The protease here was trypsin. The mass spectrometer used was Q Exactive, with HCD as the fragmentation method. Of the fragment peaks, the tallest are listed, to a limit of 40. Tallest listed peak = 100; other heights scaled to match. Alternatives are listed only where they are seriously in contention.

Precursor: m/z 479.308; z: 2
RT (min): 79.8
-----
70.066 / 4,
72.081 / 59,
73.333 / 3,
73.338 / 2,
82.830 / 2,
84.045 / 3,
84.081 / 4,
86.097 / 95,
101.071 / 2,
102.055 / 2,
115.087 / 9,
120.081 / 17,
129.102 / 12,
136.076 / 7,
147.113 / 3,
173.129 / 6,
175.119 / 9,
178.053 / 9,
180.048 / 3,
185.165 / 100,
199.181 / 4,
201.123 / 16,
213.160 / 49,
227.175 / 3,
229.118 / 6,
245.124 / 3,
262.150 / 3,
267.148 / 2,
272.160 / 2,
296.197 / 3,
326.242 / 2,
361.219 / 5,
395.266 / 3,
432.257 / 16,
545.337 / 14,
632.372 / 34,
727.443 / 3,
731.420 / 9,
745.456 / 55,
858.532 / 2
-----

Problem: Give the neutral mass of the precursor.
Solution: Neutral mass = 2 × (m/z − 1.00728) = 956.601 Da.

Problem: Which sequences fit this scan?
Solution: VILSLAVSR
Certainty: 99%

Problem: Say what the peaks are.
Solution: 185.165 is a2, 86.097 is imm(L/I), 72.081 is imm(V), 745.456 is y7, 213.160 is b2, 632.372 is y6, 201.123 is internal LS, 432.257 is y4, 545.337 is y5, 175.119 is y1, 173.129 is internal LS-CO, 361.219 is y3, 199.181 is internal IL-CO, 262.150 is y2, 227.175 is internal IL, 727.443 is y7-H2O, 395.266 is b4-H2O, 245.124 is y2-NH3, 326.242 is b3, 272.160 is internal SLA, 858.532 is y8